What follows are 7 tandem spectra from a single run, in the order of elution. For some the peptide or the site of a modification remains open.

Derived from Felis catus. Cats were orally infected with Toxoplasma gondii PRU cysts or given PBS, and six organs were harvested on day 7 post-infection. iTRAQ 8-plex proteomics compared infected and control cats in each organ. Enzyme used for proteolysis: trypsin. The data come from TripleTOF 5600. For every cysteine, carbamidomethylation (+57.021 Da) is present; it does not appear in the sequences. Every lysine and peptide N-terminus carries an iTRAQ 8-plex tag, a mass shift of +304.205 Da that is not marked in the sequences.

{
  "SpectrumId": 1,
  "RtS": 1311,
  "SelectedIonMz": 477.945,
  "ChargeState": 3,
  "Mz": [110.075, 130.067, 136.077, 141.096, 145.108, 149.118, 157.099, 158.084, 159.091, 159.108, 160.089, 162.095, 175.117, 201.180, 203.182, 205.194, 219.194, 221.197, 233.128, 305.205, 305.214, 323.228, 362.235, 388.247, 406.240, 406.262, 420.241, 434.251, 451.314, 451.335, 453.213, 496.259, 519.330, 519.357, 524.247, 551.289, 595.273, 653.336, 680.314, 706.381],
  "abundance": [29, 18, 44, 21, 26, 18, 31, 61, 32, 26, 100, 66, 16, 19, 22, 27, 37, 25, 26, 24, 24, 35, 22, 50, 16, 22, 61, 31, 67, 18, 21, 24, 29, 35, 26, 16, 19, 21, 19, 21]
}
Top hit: TIPYSDK
ID confidence: 0.90
Mods: only the fixed ones | Elemental formula: C51[13C]14H106N14[15N]2O19 | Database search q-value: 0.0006 | Measured neutral mass: 1430.813 Da
Interpreted peaks:
* 451.314 = y1 +K
* 406.262 = b1 +T
* 136.077 = imm. Y
* 305.214 = cleaved tag

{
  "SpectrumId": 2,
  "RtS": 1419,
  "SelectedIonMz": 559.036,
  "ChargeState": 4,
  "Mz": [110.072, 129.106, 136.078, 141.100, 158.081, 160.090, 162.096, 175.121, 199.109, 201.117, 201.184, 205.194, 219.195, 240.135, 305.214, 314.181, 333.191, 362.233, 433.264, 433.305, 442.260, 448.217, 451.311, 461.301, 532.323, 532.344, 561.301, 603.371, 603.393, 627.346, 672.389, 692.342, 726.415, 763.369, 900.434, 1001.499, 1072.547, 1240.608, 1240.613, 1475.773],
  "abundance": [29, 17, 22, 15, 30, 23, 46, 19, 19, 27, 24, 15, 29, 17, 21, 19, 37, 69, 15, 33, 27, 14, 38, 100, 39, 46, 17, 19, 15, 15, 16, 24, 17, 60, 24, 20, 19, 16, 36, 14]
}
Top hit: GVAASTSDPAATHAMLDSAR
ID confidence: 0.90
Mods: only the fixed ones | Elemental formula: C85[13C]7H153N28[15N]O33S | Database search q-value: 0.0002 | Measured neutral mass: 2232.115 Da
Interpreted peaks:
* 175.121 = y1 +R
* 333.191 = y3 +SA
* 448.217 = y4 +D
* 561.301 = y5 +L
* 692.342 = y6 +M
* 763.369 = y7 +A
* 900.434 = y8 +H
* 1001.499 = y9 +T
* 1240.608 = y12 +PAA
* 362.233 = b1 +G
* 461.301 = b2 +V
* 532.344 = b3 +A
* 603.371 = b4 +A
* 672.389 = b5-H2O
* 1072.547 = b9-H2O
* 433.305 = a2
* 240.135 = internal-PAA
* 110.072 = imm. H
* 305.214 = cleaved tag

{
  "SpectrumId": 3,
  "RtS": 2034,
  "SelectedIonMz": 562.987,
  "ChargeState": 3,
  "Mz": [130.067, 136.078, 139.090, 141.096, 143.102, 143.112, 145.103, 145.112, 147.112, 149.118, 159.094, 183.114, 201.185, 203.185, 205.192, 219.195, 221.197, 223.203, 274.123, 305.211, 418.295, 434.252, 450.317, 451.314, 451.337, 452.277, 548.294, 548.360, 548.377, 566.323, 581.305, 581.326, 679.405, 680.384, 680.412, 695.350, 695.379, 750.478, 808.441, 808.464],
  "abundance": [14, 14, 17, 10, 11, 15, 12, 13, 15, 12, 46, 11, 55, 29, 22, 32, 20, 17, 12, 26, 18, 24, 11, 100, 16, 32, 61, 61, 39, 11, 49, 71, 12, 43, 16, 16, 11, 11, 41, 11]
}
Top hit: FEVQVTMPK
ID confidence: 0.90
Mods: only the fixed ones | Elemental formula: C63[13C]14H127N17[15N]2O20S | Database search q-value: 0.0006 | Measured neutral mass: 1685.939 Da
Interpreted peaks:
* 451.314 = y1 +K
* 548.360 = y2 +P
* 679.405 = y3 +M
* 452.277 = b1 +F
* 581.326 = b2 +E
* 680.384 = b3 +V
* 808.441 = b4 +Q
* 305.211 = cleaved tag

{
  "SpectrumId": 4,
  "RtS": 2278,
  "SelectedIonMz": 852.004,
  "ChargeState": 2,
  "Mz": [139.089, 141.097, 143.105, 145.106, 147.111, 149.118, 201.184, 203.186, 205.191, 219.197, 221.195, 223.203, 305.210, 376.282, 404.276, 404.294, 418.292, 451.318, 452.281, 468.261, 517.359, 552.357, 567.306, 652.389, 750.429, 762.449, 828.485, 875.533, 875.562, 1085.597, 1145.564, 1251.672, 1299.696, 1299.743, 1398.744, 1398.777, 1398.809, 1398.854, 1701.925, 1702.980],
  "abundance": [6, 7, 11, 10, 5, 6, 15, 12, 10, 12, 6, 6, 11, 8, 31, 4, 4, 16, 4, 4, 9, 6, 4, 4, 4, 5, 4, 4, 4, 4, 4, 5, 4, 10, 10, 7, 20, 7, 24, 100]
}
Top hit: YAILNEPFK
ID confidence: 0.50
Lower-ranked matches: IISIFSGTEK (prob. 0.05); other (prob. 0.45)
Measured neutral mass: 1701.993 Da
Interpreted peaks for the leading candidate:
* 451.318 = y1 +K
* 652.389 = b3 +YAI
* 305.210 = cleaved tag

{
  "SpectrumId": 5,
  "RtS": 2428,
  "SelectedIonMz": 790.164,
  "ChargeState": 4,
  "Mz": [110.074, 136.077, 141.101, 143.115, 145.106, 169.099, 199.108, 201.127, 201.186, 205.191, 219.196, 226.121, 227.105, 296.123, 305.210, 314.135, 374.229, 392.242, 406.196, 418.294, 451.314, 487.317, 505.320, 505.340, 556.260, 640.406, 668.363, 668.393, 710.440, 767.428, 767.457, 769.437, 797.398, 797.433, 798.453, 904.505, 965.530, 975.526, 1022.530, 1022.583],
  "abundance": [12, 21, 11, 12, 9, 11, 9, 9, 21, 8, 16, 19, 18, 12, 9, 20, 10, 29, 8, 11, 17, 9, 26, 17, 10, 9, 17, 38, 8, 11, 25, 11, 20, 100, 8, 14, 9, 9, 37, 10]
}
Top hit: SLYEPAGLSPESLEYIEAHGTGTK
ID confidence: 0.90
Mods: only the fixed ones | Elemental formula: C127[13C]14H221N33[15N]2O46 | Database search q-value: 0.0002 | Measured neutral mass: 3156.627 Da
Interpreted peaks:
* 451.314 = y1 +K
* 710.440 = y4 +TGT
* 767.457 = y5 +G
* 904.505 = y6 +H
* 392.242 = b1 +S
* 505.320 = b2 +L
* 668.393 = b3 +Y
* 797.433 = b4 +E
* 965.530 = b6 +PA
* 1022.530 = b7 +G
* 487.317 = b2-H2O
* 640.406 = a3
* 769.437 = a4
* 296.123 = internal-SPE-H2O
* 314.135 = internal-SPE
* 406.196 = internal-LYE
* 556.260 = internal-PESLE
* 110.074 = imm. H
* 136.077 = imm. Y
* 305.210 = cleaved tag

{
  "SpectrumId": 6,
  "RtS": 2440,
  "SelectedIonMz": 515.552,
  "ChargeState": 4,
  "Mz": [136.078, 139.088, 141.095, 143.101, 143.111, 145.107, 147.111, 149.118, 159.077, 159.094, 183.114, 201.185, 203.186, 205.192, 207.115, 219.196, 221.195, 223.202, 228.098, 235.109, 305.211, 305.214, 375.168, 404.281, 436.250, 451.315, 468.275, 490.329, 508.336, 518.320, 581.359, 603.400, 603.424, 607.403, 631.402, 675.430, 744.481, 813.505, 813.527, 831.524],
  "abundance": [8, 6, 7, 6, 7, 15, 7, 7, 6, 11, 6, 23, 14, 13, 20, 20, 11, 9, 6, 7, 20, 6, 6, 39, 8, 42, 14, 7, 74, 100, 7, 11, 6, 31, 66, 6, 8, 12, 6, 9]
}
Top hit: VNLLSFTGSTQVGK
ID confidence: 0.99
Mods: only the fixed ones | Elemental formula: C78[13C]14H155N23[15N]2O27 | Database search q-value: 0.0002 | Measured neutral mass: 2058.179 Da
Interpreted peaks:
* 451.315 = y1 +K
* 508.336 = y2 +G
* 607.403 = y3 +V
* 404.281 = b1 +V
* 518.320 = b2 +N
* 631.402 = b3 +L
* 744.481 = b4 +L
* 831.524 = b5 +S
* 813.505 = b5-H2O
* 490.329 = a2
* 159.077 = internal-TG
* 305.211 = cleaved tag

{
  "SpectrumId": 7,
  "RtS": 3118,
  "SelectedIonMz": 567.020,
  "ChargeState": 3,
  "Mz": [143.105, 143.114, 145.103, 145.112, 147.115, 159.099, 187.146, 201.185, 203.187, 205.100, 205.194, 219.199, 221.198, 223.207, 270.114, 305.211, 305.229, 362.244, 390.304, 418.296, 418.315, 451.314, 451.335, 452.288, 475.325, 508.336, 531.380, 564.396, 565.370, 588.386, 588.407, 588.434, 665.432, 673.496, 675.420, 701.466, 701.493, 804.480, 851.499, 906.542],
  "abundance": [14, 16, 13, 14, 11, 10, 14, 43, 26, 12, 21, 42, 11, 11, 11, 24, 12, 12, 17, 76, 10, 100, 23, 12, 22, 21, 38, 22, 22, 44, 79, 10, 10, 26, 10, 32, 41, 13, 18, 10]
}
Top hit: LLGLFGETLK
ID confidence: 0.95
Mods: only the fixed ones | Elemental formula: C66[13C]14H135N17[15N]2O20 | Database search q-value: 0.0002 | Measured neutral mass: 1698.038 Da
Interpreted peaks:
* 451.314 = y1 +K
* 564.396 = y2 +L
* 851.499 = y5 +GET
* 418.296 = b1 +L
* 531.380 = b2 +L
* 588.407 = b3 +G
* 701.493 = b4 +L
* 390.304 = a1
* 305.211 = cleaved tag